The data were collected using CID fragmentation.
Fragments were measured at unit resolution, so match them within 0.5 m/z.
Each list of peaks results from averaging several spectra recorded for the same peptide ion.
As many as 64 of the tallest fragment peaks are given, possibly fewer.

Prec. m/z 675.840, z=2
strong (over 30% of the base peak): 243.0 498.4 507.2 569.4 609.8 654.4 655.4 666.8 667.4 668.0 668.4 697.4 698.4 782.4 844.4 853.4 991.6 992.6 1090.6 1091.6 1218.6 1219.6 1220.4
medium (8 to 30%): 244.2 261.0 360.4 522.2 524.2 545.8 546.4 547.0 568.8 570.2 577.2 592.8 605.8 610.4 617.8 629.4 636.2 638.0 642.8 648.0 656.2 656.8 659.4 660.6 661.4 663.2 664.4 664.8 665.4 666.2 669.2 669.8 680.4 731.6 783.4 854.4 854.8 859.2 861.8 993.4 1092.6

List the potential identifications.
IVGDLAQFM(+15.99)VQN (very high)

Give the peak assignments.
[(261.0, "y2"), (360.4, "y3"), (498.4, "b5"), (507.2, "y4"), (569.4, "b6"), (654.4, "y5"), (655.4, "y5 isotope"), (666.8, "p-H2O++"), (680.4, "b7-NH3"), (697.4, "b7"), (698.4, "b7 isotope"), (782.4, "y6"), (783.4, "y6 isotope"), (844.4, "b8"), (853.4, "y7"), (854.4, "y7 isotope"), (991.6, "b9"), (1090.6, "b10"), (1091.6, "b10 isotope"), (1218.6, "b11"), (1219.6, "b11 isotope")]

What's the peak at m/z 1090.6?
The peak at m/z 1090.6 comes from b10, that is, the first 10 residues (IVGDLAQFMV), charge 1+.